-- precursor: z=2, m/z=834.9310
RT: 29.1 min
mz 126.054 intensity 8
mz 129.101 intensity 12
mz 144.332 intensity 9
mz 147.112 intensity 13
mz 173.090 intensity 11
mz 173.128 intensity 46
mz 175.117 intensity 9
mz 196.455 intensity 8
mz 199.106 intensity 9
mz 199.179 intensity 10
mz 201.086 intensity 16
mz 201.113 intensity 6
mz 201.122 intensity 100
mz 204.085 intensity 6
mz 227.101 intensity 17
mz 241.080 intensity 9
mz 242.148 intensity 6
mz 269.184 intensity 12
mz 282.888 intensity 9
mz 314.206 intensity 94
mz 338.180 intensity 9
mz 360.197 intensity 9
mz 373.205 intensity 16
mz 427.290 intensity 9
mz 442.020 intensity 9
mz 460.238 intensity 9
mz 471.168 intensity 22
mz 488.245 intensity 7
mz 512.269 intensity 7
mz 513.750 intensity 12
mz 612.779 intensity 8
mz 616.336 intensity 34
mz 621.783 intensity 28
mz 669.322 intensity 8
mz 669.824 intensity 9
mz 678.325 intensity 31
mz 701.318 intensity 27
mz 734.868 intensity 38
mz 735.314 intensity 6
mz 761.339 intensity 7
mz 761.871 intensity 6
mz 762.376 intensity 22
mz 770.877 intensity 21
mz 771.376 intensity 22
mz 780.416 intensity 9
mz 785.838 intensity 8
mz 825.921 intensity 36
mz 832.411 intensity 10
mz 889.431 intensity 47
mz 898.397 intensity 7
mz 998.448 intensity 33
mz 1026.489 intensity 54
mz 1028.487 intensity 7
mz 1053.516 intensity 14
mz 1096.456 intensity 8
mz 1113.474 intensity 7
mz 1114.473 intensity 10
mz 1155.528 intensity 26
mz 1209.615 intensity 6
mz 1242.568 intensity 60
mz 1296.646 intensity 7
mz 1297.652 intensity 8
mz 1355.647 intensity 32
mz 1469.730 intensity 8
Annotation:
147.112 → y1
373.205 → y3
460.238 → y4
616.336 → y5
832.411 → y7
889.431 → y8
1026.489 → y9
513.750 → y9^2
1155.528 → y10
1242.568 → y11
621.783 → y11^2
1355.647 → y12
678.325 → y12^2
734.868 → y13^2
201.122 → b2
314.206 → b3
427.290 → b4
780.416 → b7
1053.516 → b10
1209.615 → b11
1296.646 → b12
761.871 → b14^2
129.101 → y1-H2O
612.779 → y11-H2O^2
669.322 → y12-H2O^2
173.128 → a2
825.921 → parent-H2O^2
199.106 → internal PE-CO
227.101 → internal PE
669.824 → y12-H2O^2 iso1
1297.652 → b12 iso1
Top hit: SIIISEHGTDRSPEK
How sure: 99%
Next best: nothing close
Modified residues: none
Calculated mass: 1667.8479 Da
Precursor mass error: -0.2 ppm
Explained intensity: 68%
Backbone bonds with an ion: 11 of 14
From protein: Inositol-1-monophosphatase (LOC115570187, A0A671WEN1)
Protein positions: 160-174
Organism: Sparus aurata
Order not shown by the fragments: S1-I2, T9-D10, P13-E14

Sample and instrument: The sample was taken from Sparus aurata. Sample details: material: skin mucus; treatment: hypoxia. The proteins were cleaved with trypsin. Instrument for these spectra: Q Exactive.